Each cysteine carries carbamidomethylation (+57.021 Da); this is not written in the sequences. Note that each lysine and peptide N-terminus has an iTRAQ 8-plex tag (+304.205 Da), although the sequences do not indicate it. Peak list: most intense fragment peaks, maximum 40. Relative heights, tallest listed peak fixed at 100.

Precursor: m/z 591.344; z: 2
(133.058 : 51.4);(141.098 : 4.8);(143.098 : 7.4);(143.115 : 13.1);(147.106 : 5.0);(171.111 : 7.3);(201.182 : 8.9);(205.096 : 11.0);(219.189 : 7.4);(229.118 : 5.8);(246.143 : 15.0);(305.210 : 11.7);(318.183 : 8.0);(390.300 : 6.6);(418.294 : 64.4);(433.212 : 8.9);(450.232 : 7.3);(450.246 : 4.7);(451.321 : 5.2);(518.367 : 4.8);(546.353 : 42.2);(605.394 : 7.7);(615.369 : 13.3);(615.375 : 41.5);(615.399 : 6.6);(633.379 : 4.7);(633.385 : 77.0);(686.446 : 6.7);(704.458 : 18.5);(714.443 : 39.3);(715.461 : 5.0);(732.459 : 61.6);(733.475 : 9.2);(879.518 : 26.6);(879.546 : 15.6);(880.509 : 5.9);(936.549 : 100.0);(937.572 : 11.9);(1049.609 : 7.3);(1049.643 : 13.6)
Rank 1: LQSVFGLN
Assignment confidence: 0.99
PTMs: only the fixed ones
Calculated mass: 1180.6759 Da
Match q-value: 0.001
Neutral mass: 1180.673 Da
Fragment matches:
- 133.06: y1
- 171.11: int GL
- 205.10: int FG
- 229.12: y2-17
- 246.14: y2
- 305.21: whole tag
- 390.30: a1
- 418.29: b1
- 433.21: y4-17
- 450.23: y4
- 546.35: b2
- 605.39: a3
- 615.38: b3-18
- 633.39: b3
- 704.46: a4
- 714.44: b4-18
- 732.46: b4
- 879.52: b5
- 936.55: b6

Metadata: Species sampled: Arachis hypogaea. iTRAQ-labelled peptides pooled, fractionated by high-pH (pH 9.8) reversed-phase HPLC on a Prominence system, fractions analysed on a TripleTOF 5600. Recorded for this sample: run type: fraction series; material: shell; extract: high-pH reversed-phase peptide fraction; itraq channels: mixed treatment conditions. The digesting enzyme was trypsin. The mass spectrometer was TripleTOF 5600.